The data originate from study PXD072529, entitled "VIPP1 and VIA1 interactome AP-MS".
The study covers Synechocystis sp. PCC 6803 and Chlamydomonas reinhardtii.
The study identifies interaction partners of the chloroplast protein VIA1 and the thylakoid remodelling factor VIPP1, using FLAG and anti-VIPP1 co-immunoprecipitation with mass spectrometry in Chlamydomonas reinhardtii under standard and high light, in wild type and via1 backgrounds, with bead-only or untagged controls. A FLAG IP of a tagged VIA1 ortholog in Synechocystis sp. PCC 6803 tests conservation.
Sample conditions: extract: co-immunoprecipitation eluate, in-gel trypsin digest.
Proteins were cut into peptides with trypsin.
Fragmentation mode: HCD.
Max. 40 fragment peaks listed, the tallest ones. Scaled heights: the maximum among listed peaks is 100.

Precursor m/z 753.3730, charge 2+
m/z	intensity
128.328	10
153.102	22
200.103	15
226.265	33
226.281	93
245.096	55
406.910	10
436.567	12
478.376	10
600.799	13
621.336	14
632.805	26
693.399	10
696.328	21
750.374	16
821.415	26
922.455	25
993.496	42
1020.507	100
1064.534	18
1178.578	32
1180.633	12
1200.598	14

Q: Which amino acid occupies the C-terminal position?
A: R, that is, arginine.

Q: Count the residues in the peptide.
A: Residue count: 14.

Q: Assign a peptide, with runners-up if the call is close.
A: AQQNAATAEIFEGR
Est. probability: 99%
Other possibilities: none in contention

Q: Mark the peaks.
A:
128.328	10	?
153.102	22	?
200.103	15	b2
226.265	33	?
226.281	93	?
245.096	55	?
406.910	10	?
436.567	12	?
478.376	10	?
600.799	13	?
621.336	14	y5
632.805	26	?
693.399	10	?
696.328	21	?
750.374	16	y6
821.415	26	y7
922.455	25	y8
993.496	42	y9
1020.507	100	?
1064.534	18	y10
1178.578	32	y11
1180.633	12	?
1200.598	14	?